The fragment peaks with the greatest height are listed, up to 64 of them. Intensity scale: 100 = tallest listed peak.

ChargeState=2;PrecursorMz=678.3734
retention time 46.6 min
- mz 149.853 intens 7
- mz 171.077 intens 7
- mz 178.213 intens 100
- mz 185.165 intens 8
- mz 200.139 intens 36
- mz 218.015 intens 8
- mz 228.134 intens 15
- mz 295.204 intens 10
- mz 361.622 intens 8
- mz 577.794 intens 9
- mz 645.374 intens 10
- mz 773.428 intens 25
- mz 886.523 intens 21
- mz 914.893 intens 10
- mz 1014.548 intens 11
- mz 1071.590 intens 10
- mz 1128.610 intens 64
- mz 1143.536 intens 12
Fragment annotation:
645.374 y4
773.428 y5 +Q
1071.590 y8 +GQI
1128.610 y9 +G
228.134 b2 +NI
200.139 a2
Ranking:
1. NIGGQIQEK[GG]VR [99%]
Mods: a diglycine remnant of ubiquitin on K9 | Chemical formula: C56H98N20O19 | Precursor error: +0.4 ppm | Protein: Protein unc-45 homolog A (UNC45A, Q9H3U1)

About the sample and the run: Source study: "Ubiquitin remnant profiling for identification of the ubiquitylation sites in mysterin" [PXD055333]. The sample was obtained from Homo sapiens. Protein cleavage by trypsin. The measurements used Orbitrap Fusion Lumos as the mass spectrometer and HCD for fragmentation.